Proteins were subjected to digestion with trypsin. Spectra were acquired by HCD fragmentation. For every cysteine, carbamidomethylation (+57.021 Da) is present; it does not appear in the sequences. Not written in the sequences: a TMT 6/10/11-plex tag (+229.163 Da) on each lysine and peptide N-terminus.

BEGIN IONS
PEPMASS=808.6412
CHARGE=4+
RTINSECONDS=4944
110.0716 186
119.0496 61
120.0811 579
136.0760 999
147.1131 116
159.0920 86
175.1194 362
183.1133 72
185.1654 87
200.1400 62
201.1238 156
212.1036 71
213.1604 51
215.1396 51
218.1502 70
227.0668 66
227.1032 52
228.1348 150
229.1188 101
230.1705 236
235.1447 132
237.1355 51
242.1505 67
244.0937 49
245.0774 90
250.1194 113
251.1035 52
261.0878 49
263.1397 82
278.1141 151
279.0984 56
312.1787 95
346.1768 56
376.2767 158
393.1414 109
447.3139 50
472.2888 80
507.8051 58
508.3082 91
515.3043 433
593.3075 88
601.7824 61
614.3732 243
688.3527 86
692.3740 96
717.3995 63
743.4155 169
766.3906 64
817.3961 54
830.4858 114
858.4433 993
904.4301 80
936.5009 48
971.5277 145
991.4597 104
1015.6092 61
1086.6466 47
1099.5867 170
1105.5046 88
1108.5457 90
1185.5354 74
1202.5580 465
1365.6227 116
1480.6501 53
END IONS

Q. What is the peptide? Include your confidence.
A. GLDVEDLQYVINYDYPNSSENYVHR 0.99

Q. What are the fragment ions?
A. 175.1194: y1, 312.1787: y2, 688.3527: y5, 817.3961: y6, 904.4301: y7, 991.4597: y8, 1105.5046: y9, 1202.5580: y10, 601.7824: y10²⁺, 1365.6227: y11, 1480.6501: y12, 515.3043: b3, 614.3732: b4, 743.4155: b5, 858.4433: b6, 971.5277: b7, 1099.5867: b8, 1185.5354: y10-NH3, 185.1654: internal VI-CO, 200.1400: internal IN-CO, 201.1238: internal LD-CO, 212.1036: internal PN, 213.1604: internal VI, 227.0668: internal ED-H2O, 228.1348: internal IN, 229.1188: internal LD, 235.1447: internal YV-CO, 237.1355: internal VH, 242.1505: internal LQ, 244.0937: internal EN, 245.0774: internal ED, 250.1194: internal NY-CO, 251.1035: internal YD-CO, 263.1397: internal YV, 278.1141: internal NY, 279.0984: internal YD, 393.1414: internal NYD, 110.0716: imm H, 136.0760: imm Y, 230.1705: whole tag

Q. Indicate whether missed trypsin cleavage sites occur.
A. Missed cleavages: none.